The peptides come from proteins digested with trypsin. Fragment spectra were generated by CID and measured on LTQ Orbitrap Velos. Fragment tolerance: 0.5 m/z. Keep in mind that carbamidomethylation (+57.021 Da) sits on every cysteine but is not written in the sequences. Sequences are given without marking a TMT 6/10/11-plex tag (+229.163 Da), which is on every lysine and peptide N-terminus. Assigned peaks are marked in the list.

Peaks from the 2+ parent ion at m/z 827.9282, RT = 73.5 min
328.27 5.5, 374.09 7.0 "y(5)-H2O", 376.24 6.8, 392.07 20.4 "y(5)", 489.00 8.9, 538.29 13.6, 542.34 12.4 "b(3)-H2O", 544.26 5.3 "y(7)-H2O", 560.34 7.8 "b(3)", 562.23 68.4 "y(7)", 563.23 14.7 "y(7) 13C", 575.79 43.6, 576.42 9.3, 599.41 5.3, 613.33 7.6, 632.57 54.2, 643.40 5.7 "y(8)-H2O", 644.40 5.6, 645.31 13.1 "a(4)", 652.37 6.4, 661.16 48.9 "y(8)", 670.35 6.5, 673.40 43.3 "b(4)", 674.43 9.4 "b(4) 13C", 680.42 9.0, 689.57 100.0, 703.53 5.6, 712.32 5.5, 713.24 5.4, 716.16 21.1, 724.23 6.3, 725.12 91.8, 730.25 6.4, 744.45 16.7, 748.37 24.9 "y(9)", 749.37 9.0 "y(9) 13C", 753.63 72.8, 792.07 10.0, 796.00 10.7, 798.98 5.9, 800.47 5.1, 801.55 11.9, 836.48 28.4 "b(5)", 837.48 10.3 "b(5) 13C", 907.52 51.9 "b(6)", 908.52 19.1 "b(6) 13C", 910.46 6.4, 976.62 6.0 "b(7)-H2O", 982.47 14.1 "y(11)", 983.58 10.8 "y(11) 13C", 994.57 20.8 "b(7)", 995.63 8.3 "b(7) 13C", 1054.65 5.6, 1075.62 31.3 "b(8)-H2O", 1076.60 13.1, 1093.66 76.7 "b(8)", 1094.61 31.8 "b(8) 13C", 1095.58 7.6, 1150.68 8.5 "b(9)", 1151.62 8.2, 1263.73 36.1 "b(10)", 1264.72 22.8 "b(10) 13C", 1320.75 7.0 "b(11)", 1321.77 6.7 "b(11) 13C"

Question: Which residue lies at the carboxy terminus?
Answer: M = methionine.

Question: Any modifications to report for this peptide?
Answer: No, none to report.

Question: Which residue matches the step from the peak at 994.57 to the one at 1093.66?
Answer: The step is 99.09; valine (V) has residue mass 99.07 and matches it.

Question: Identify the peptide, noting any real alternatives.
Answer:
#1 MQALYASVGLGGAGM (prob. 99%)

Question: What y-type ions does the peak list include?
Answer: y5, y7, y8, y9 and y11.

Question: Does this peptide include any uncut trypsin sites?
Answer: It has none.

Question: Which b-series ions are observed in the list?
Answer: b3, b4, b5, b6, b7, b8, b9, b10 and b11.